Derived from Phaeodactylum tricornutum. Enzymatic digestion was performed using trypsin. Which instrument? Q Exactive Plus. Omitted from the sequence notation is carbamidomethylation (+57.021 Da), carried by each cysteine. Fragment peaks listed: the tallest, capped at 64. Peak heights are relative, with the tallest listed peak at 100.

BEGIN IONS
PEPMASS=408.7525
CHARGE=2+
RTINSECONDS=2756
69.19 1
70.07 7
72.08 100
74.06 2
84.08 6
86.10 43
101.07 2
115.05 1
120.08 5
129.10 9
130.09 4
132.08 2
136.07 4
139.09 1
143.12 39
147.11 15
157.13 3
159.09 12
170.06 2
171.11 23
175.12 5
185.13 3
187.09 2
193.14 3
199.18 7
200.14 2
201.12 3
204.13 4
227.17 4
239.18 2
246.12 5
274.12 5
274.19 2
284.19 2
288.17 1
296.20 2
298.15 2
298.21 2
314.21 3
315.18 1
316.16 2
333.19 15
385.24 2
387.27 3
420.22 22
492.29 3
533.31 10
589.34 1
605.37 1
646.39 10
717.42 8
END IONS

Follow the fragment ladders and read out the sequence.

The 2+ precursor at m/z 408.7525 corresponds to a neutral mass of 815.490 Da.

With water plus a proton (19.018) as the starting point, the y ladder from the C-terminus reads:
y1 147.11: +128.09 = K
y2 333.19: +186.08 = W
y3 420.22: +87.03 = S
y4 533.31: +113.09 = L/I
y5 646.39: +113.08 = L/I
y6 717.42: +71.03 = A
Last y ion to MH+: 99.08 = V

b ladder, read from the N-terminal end, beginning with a proton (1.007):
b2 171.11: +170.10 = perhaps A + V, or G + L/I (order unknown)
b3 284.19: +113.08 = L/I

Assigned peptide VALISWK, theoretical mass 815.491 Da. Telling L from I takes more than these masses.

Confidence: near certain
What each peak is:
- Imm-V, 72.08
- Imm-K-NH3, 84.08
- Imm-L/I, 86.10
- y1-H2O, 129.10
- y1-NH3, 130.09
- a2, 143.12
- y1, 147.11
- int AL-CO, 157.13
- Imm-W, 159.09
- b2, 171.11
- int AL, 185.13
- int LI-CO, 199.18
- int IS, 201.12
- int LI, 227.17
- int SW-CO, 246.12
- int SW, 274.12
- b3, 284.19
- int LIS-H2O, 296.20
- int ALI, 298.21
- int LIS, 314.21
- y2-H2O, 315.18
- y2-NH3, 316.16
- y2, 333.19
- int ALIS, 385.24
- y3, 420.22
- y4, 533.31
- y5, 646.39
- y6, 717.42